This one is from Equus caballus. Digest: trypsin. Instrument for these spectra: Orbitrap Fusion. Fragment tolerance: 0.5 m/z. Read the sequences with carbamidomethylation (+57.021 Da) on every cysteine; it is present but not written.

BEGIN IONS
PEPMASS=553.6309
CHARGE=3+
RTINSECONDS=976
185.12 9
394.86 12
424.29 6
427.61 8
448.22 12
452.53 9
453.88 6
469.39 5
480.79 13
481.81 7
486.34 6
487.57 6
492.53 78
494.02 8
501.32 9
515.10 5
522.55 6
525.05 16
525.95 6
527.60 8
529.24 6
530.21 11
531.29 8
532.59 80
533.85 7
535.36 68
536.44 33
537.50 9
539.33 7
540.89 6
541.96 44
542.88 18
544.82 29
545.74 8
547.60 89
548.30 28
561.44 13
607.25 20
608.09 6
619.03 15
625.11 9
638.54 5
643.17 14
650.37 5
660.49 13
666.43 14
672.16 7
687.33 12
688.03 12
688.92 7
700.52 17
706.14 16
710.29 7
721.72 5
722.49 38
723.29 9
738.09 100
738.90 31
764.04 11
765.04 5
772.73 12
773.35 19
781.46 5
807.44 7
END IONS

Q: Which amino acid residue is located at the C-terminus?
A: K, that is, lysine.

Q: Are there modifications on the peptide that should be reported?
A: Modified: yes (oxidation on M5).

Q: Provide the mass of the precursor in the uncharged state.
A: (m/z − 1.00728) × 3 = 1657.871 Da.

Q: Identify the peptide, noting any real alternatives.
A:
* AITHM[+15.9949]EGDKLVSTIK (99%)

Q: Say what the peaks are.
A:
448.22 y4+
660.49 y6+
394.86 y7++
452.53 y8++
480.79 y9++
619.03 y11++
687.33 y12++
738.09 y13++
492.53 y13+++
185.12 b2+
700.52 b13++

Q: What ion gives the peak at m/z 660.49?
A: It is y6+ at m/z 660.49: the last 6 residues (LVSTIK), charge 1+.

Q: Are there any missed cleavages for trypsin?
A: 1, on the C-terminal side of K9.

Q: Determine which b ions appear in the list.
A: b2 and b13.

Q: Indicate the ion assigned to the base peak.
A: Ion y13++ is the peak at m/z 738.09: the last 13 residues (THMEGDKLVSTIK), charge 2+.